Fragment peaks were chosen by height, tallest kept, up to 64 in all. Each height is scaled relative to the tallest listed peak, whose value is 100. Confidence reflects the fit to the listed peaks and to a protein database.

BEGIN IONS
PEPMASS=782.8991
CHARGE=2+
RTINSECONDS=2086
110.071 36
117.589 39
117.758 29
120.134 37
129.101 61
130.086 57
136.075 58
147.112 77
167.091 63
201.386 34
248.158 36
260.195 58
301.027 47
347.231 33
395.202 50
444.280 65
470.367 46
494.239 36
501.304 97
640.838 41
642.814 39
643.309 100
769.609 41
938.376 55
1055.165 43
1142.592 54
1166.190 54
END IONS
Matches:
#1 VEGHADNVEIGPSLK, secure
PTMs: none | Calculated monoisotopic mass: 1563.7893 Da | Mass error: -3.6 ppm | Bonds covered: 7 of 14 | From protein: OmpA-like domain-containing protein (NITMOv2_0169, A0A0K2G6X2) | Location: 348-362
Explained peaks: 110.07 = immonium H, 129.10 = y1-H2O, 130.09 = y1-NH3, 147.11 = y1, 260.20 = y2, 347.23 = y3, 444.28 = y4, 494.24 = b5, 501.30 = y5, 1142.59 = y11

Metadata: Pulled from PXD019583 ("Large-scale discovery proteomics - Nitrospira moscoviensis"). Material from Nitrospira moscoviensis was analysed. Sample details: run type: fraction series; strain: M-1; genome: NZ_CP011801.1; material: cells; medium: NOB mineral salts medium with nitrite; setting: membrane bioreactor, steady state; extract: soluble protein fraction, high pH reversed-phase fractionated; fraction: high pH fraction 2. The digesting enzyme was trypsin. Instrument: Q Exactive.